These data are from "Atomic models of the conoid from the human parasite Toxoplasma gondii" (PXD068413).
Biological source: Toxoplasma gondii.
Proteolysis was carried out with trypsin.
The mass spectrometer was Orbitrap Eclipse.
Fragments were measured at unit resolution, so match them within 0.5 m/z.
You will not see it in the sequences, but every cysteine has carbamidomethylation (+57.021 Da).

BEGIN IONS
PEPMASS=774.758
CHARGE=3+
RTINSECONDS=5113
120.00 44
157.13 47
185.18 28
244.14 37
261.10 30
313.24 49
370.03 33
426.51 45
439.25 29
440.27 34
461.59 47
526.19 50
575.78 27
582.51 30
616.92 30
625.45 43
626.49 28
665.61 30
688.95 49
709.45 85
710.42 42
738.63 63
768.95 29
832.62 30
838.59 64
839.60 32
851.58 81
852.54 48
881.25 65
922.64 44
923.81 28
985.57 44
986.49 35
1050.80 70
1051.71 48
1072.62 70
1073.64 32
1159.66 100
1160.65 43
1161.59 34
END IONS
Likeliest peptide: LRQVQLLAQLSSFEGNVYTR, confident, 99%
Explained intensity: 71%; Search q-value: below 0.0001; Neutral mass: 2321.252 Da; Residues whose order the peaks leave open: L1-Q5, G15-V17, Y18-R20
Matched peaks: 439.25 -> y3, 709.45 -> y6, 838.59 -> y7, 985.57 -> y8, 1072.62 -> y9, 1159.66 -> y10, 625.45 -> b5, 313.24 -> b5++, 738.63 -> b6, 370.03 -> b6++, 851.58 -> b7, 426.51 -> b7++, 922.64 -> b8, 1050.80 -> b9, 526.19 -> b9++, 582.51 -> b10++, 768.95 -> precursor-H2O+++, 120.00 -> Imm-F, 710.42 -> y6 13C, 839.60 -> y7 13C, 852.54 -> b7 13C, 923.81 -> b8 13C, 986.49 -> y8 13C, 1051.71 -> b9 13C, 1073.64 -> y9 13C, 1160.65 -> y10 13C